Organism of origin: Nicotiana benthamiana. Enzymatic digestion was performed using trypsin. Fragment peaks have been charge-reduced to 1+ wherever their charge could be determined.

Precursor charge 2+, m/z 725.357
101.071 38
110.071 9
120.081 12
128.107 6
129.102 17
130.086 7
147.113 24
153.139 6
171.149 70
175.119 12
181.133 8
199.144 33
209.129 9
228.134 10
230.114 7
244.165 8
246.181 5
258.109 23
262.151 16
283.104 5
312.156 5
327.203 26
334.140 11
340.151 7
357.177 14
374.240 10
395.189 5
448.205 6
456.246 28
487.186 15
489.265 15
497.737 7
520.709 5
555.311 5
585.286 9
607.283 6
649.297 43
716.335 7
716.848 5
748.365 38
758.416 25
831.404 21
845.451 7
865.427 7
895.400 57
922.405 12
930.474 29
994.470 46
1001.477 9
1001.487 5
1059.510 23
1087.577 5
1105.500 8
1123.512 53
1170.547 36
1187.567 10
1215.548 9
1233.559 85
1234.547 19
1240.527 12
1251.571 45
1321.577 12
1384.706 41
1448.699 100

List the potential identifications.
VVQEVM(+15.99)VC(+57.02)DQVK (prob. 0.99)

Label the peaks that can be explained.
mz,ion
1233.56,y10-H2O
171.15,a2
895.40,y7
1123.51,y9
994.47,y8
1251.57,y10
649.30,y5
101.07,Imm-Q
748.37,y6
199.14,b2
930.47,y8-CH4SO
456.25,b4
327.20,b3
147.11,y1
258.11,internal QE
1059.51,y9-CH4SO
831.40,y7-CH4SO
1234.55,y10-NH3
129.10,y1-H2O
489.27,y4
357.18,internal VQE
374.24,y3
228.13,internal VQ
1187.57,y10-CH4SO
1105.50,y9-H2O
181.13,b2-H2O
497.74,y8(2+)
230.11,internal QE-CO
130.09,y1-NH3
448.21,y7(2+)
246.18,y2
716.85,precursor-NH3(2+)
555.31,b5

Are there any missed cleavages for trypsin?
No missed cleavages.

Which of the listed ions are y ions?
y1, y2, y3, y4, y5, y6, y7, y8, y9 and y10.

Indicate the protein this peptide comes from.
Nuclear pore membrane glycoprotein 210 (LOC104213333, A0A1U7UYL8, Nicotiana sylvestris), residues 447 to 458 (other genes whose proteins hold it: 4).

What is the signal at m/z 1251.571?
The signal at m/z 1251.571 corresponds to y10, namely the last 10 residues (QEVMVCDQVK), charge 1+.